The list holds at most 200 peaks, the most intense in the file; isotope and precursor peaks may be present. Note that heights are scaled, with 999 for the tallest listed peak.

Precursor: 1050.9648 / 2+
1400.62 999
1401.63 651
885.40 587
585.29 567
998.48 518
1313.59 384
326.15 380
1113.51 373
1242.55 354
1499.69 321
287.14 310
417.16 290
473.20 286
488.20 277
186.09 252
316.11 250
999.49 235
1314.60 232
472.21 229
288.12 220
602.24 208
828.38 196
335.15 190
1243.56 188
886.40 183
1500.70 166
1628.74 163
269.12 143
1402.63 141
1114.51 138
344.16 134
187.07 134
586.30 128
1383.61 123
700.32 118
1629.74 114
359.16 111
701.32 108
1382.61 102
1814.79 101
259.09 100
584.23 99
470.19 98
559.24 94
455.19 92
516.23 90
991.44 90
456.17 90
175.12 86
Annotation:
  175.12 y1 +R
  335.15 y2 +C(cam)
  472.21 y3 +H
  585.29 y4 +L
  700.32 y5 +D
  828.38 y7 +GA
  885.40 y8 +G
  998.48 y9 +L
  1113.51 y10 +D
  1242.55 y11 +E
  1313.59 y12 +A
  1400.62 y13 +S
  1499.69 y14 +V
  1628.74 y15 +E
  1814.79 y17 +GE
  186.09 b2 +(carb)-AA
  287.14 b3 +T
  344.16 b4 +G
  473.20 b5 +E
  602.24 b6 +E
  1382.61 y13-H2O
  269.12 b3-H2O
  326.15 b4-H2O
  455.19 b5-H2O
  584.23 b6-H2O
  1383.61 b15-H2O
  187.07 internal-GE
  259.09 internal-EE
  288.12 internal-TGE
  316.11 internal-GEE
  359.16 internal-ATGE
  417.16 internal-TGEE
  586.30 y4 M+1
  886.40 y8 M+1
  999.49 y9 M+1
  1114.51 y10 M+1
  1243.56 y11 M+1
  1314.60 y12 M+1
  1401.63 y13 M+1
  1402.63 y13 M+2
  1500.70 y14 M+1
  1629.74 y15 M+1
Candidate sequences:
- (carb)-AATGEEVSAEDLGGADLHC(cam)R (prob. 99%)
Precursor error: -1.3 ppm
Protein: Methylcrotonoyl-CoA carboxylase beta chain, mitochondrial (MCCC2, Q9HCC0)
Protein positions: 249-268
Species: Homo sapiens
Observed mass: 2099.915 Da
Order not shown by the fragments: A1-A2, G14-A15

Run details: The analysed material came from Homo sapiens. Sample conditions: clinical group: histologically normal; time: adult; material: CD4+ T cells; extract: basic reversed-phase peptide fractionation; method: basic reversed-phase fractionation, LTQ Orbitrap Elite; fraction: 09. Protease for the digest: trypsin. How were the ions fragmented? By HCD.